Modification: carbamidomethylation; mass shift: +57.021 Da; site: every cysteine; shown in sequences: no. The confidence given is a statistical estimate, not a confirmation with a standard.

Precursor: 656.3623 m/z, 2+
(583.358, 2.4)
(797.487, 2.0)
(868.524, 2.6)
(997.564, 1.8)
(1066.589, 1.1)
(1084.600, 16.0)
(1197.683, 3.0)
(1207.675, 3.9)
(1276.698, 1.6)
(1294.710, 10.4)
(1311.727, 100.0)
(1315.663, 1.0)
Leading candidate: NLSEAK(+86.04)HVSLK, 90%
PTMs: hydroxyisobutyrylation on K6
Theoretical neutral mass: 1310.7194 Da
Precursor error: -7.1 ppm
Bond coverage: 6 of 10
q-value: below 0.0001
Measured neutral mass: 1310.710 Da
Fragment ions: y5 (583.358), y6 (797.487), y7 (868.524), y8 (997.564), y9-H2O (1066.589), y9 (1084.600), y10 (1197.683), p (1311.727)

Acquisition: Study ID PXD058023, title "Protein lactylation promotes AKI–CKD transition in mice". The sample was obtained from Mus musculus. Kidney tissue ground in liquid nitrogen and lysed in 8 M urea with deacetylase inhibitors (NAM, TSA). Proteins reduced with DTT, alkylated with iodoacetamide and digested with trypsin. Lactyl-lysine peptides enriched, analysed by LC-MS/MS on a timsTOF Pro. The sample: material: kidney. Proteins were subjected to digestion with trypsin. Instrument used: timsTOF Pro. These are deconvoluted peaks, so an ion of higher charge, the precursor included, can appear at its 1+ m/z.